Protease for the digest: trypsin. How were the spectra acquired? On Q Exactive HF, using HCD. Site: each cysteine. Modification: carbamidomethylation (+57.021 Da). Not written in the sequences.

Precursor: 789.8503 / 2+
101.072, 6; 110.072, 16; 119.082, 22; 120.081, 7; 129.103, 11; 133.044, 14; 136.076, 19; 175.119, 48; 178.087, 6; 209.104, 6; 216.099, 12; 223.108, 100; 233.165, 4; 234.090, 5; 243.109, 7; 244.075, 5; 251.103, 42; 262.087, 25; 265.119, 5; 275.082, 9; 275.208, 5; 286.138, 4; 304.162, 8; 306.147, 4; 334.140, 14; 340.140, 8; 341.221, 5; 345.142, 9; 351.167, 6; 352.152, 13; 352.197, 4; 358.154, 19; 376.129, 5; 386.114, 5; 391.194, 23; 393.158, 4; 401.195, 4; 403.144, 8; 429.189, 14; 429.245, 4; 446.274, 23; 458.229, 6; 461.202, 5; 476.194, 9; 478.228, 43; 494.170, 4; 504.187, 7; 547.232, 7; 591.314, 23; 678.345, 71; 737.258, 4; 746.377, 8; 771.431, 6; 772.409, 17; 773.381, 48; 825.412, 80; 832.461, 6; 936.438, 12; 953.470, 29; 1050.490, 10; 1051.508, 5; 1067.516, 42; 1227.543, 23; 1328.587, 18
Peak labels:
y1 +R	175.119
y2 +E	304.162
y3 +S	391.194
y4 +S	478.228
y5 +L	591.314
y6 +S	678.345
y7 +F	825.412
y8 +Q	953.470
y9 +N	1067.516
y10 +C	1227.543
y11 +T	1328.587
b2 +SY	251.103
b3 +T	352.152
y4-NH3	461.202
y8-NH3	936.438
y9-NH3	1050.490
b3-H2O	334.140
b4-H2O	494.170
b6-NH3	737.258
a2	223.108
TC-CO internal	234.090
NQ internal	243.109
TC-H2O internal	244.075
TC internal	262.087
YT internal	265.119
CN internal	275.082
TCN internal	376.129
TCNQ internal	504.187
imm Q	101.072
imm F	120.081
imm C(cam)	133.044
imm Y	136.076
Candidate sequences: {"SYTCNQFSLSSER": 0.99}
Explained intensity: 69% | Backbone bonds with an ion: 11 of 12 | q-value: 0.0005 | Measured neutral mass: 1577.686 Da | Order taken from the database: S1-Y2